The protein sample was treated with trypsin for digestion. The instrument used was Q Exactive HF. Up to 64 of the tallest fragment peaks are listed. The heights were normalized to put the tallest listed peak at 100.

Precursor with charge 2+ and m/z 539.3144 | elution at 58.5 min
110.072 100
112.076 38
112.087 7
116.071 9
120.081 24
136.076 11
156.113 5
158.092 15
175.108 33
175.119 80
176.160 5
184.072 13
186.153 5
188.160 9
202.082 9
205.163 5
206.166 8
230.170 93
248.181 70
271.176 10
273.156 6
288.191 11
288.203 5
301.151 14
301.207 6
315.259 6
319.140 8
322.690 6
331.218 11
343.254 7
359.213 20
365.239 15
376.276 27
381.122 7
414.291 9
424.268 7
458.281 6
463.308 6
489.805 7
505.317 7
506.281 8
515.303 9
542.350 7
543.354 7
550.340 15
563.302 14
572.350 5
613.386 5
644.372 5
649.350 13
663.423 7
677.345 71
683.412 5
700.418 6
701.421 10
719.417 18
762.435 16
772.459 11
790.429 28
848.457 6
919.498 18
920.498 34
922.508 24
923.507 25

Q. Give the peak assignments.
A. 175.12 [y1] | 288.20 [y2] | 572.35 [y5] | 719.42 [y6] | 359.21 [b1] | 506.28 [b2] | 563.30 [b3] | 677.35 [b4] | 790.43 [b5] | 158.09 [y1-NH3] | 271.18 [y2-NH3] | 331.22 [a1] | 649.35 [a4] | 762.44 [a5] | 319.14 [FGN internal] | 112.09 [immonium R-NH3] | 120.08 [immonium F] | 230.17 [whole tag]

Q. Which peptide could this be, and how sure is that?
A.
  [+229.1629]-EFGNLIR (prob. 99%)

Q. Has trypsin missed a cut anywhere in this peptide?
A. Zero missed sites.

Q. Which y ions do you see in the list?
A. y1, y2, y5 and y6.

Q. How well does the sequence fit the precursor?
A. We calculate m/z 539.3163, so the error is -3.6 ppm.

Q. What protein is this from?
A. Cytochrome b-c1 complex subunit 8 (UQCRQ, A0A3Q2HF92), residues 105 to 111.